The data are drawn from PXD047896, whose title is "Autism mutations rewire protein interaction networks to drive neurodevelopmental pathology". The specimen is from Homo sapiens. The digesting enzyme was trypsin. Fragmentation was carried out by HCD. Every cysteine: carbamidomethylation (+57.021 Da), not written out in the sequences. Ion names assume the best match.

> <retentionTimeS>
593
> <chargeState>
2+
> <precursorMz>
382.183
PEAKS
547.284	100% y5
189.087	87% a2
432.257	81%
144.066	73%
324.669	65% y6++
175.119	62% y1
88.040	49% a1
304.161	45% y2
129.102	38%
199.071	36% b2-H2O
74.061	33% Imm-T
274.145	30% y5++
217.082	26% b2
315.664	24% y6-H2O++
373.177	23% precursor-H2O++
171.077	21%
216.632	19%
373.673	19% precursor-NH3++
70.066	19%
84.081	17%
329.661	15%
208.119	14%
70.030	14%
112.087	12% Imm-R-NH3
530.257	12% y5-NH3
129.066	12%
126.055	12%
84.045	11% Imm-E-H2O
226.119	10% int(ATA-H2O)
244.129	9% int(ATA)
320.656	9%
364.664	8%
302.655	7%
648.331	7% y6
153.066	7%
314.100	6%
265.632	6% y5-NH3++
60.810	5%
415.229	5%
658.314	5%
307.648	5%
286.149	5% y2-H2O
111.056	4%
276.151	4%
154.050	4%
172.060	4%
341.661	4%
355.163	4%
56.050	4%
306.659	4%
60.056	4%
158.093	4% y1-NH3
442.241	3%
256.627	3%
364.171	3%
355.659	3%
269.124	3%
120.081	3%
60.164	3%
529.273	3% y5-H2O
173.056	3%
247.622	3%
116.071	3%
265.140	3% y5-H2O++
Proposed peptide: DTATAER
Confidence: 70%
Also possible: none
Measured neutral mass: 762.351 Da